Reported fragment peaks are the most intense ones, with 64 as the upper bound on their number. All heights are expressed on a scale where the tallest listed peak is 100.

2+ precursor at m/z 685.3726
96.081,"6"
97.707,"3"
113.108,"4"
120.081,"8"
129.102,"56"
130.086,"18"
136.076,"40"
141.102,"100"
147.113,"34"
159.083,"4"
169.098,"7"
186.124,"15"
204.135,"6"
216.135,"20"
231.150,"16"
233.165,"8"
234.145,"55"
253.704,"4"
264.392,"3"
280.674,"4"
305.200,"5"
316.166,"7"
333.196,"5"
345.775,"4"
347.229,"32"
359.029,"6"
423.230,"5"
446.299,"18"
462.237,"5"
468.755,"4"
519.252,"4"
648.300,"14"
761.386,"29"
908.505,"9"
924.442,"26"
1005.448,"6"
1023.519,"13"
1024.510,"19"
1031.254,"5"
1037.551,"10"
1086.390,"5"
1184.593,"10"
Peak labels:
| m/z | ion |
|---|---|
| 147.11 | y1 +K |
| 234.15 | y2 +S |
| 347.23 | y3 +L |
| 446.30 | y4 +V |
| 908.51 | y8 |
| 1037.55 | y9 +E |
| 1184.59 | y10 +F |
| 186.12 | b1 +(cam)-K |
| 333.20 | b2 +F |
| 462.24 | b3 +E |
| 519.25 | b4 +G |
| 648.30 | b5 +E |
| 761.39 | b6 +I |
| 924.44 | b7 +Y |
| 1023.52 | b8 +V |
| 129.10 | y1-H2O |
| 130.09 | y1-NH3 |
| 216.14 | y2-H2O |
| 316.17 | b2-NH3 |
| 305.20 | a2 |
| 120.08 | imm(F) |
| 136.08 | imm(Y) |
Best match: (cam)-KFEGEIYVLSK [tentative, 60%]; else K(cam)FEGEIYVLSK [doubtful, 25%]
The doubt is over which residue is modified.
Protein: Elongation factor Tu (tuf, P56003); Residues: 309-319; Organism: Helicobacter pylori; Precursor neutral mass: 1368.731 Da

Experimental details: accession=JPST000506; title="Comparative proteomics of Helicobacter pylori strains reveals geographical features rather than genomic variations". Recorded for this sample: organism: Helicobacter pylori. The peptides come from proteins digested with trypsin.